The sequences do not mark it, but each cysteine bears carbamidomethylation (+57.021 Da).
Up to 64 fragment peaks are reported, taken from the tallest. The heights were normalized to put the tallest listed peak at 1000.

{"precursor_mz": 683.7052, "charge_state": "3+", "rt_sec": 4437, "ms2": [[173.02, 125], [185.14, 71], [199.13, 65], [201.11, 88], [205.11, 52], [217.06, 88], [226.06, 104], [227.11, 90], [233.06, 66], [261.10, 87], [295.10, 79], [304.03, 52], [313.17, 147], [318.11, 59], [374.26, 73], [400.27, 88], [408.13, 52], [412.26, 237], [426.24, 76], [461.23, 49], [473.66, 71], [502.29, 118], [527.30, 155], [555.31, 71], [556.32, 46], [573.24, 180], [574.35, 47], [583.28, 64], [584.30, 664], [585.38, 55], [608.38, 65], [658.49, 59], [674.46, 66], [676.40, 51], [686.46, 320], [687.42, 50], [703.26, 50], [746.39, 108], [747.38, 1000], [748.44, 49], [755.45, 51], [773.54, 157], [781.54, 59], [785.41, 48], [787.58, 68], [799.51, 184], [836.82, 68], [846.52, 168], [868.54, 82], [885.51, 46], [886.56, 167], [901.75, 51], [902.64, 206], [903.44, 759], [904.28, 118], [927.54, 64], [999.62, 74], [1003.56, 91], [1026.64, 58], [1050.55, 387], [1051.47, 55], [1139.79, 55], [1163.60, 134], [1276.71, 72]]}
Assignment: VTPQSLFILFGVYGDVQR[Label:13C(6)15N(4)] (99%)
Formula: C90[13C]6H147N19[15N]4O26
Share of listed intensity explained: 61%
Cleavages seen: 13 of 17
Protein: Polypyrimidine tract-binding protein 1 (PTBP1, P26599)
Protein positions: 375-392
Species: Homo sapiens
Residues whose order the peaks leave open: V1-T2, P3-Q4, S5-F7
Peak annotations: y1 185.14; y2 313.17; y3 412.26; y4 527.30; y5 584.30; y6 747.38; y6++ 374.26; y7 846.52; y8 903.44; y9 1050.55; y10 1163.60; y11 1276.71; b2 201.11; b4 426.24; b7 773.54; b8 886.56; b9 999.62; y2-H2O 295.10; y8-H2O 885.51; b6-H2O 608.38; b7-H2O 755.45; b8-H2O 868.54; y5 13C 585.38; y6 13C 748.44; y8 13C 904.28; y9 13C 1051.47

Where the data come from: Derived from Homo sapiens. Sample conditions: strain: HEK293 Flp-In T-REx; material: whole cell lysate; medium: SILAC DMEM high glucose with 10% dialyzed FBS; time: 72 h after siRNA transfection; silac mix: TRABD siRNA versus non-targeting siRNA. The digesting enzyme was trypsin. Fragment spectra were generated by HCD and measured on Orbitrap Ascend. Fragment tolerance: 0.5 m/z.